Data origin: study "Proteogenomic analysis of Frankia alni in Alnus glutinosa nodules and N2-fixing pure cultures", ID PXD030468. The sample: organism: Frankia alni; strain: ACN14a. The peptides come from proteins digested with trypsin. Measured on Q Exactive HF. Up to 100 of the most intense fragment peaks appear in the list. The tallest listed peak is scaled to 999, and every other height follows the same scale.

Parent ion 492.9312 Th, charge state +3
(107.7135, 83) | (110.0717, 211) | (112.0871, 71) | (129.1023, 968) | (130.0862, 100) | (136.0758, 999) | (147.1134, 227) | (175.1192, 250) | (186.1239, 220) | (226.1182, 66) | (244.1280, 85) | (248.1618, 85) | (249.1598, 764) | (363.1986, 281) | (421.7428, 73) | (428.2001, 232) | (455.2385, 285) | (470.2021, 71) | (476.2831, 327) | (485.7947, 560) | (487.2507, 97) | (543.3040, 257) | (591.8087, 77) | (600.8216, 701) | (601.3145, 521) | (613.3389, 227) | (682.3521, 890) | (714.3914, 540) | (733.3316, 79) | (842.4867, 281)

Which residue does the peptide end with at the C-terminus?
It is arginine (R).

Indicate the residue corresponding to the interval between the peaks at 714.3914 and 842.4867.
A difference of 128.0953 is observed; it matches lysine (K), residue mass 128.0950.

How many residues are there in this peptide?
It contains 12 residues.

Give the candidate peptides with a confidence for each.
LYDDKKTHISTR
Probability: 99%
Other possibilities: nothing close

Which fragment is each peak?
136.0758 imm(Y), 682.3521 y11²⁺, 249.1598 a2, 600.8216 y10²⁺, 485.7947 y8²⁺, 714.3914 y6, 601.3145 b10²⁺, 476.2831 y4, 455.2385 y11³⁺, 842.4867 y7, 363.1986 y3, 543.3040 y9²⁺, 175.1192 y1, 613.3389 y5, 110.0717 imm(H), 487.2507 precursor-NH3³⁺, 244.1280 int(DK), 591.8087 y10-H2O²⁺, 421.7428 y7²⁺, 112.0871 imm(R-NH3)